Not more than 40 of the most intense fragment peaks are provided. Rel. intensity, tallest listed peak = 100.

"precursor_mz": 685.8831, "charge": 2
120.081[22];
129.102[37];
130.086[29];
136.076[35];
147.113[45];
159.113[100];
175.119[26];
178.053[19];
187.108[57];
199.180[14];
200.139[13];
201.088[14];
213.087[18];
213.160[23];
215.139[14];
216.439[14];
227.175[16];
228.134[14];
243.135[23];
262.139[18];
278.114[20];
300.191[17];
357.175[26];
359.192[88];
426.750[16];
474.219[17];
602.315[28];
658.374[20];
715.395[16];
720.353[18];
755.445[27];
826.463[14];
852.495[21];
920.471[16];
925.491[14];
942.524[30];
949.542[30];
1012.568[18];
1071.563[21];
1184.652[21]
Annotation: y1 = 147.113; y2 = 262.139; y3 = 359.192; y4 = 474.219; y5 = 602.315; y6 = 715.395; y8 = 942.524; y9 = 1071.563; y10 = 1184.652; b2 = 187.108; b3 = 300.191; b9 = 1012.568; y1-H2O = 129.102; y1-NH3 = 130.086; y8-NH3 = 925.491; a2 = 159.113; int LI-CO = 199.180; int NL-CO = 200.139; int DP = 213.087; int VL = 213.160; int LE-CO = 215.139; int LI = 227.175; int NL = 228.134; int LE = 243.135; int LEN = 357.175
Sequence: SVLENLIKDPDK - firm
Chemical formula: C60H103N15O21
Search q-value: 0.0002
Protein match: Unconventional myosin-Vb (MYO5B, Q9ULV0)
Location: 727-738
Taxon: Homo sapiens
Precursor neutral mass: 1369.752 Da

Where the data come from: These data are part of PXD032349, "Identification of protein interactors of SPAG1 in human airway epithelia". The sample was obtained from Homo sapiens. Digest: trypsin. The instrument was Q Exactive HF, and the fragmentation method was HCD.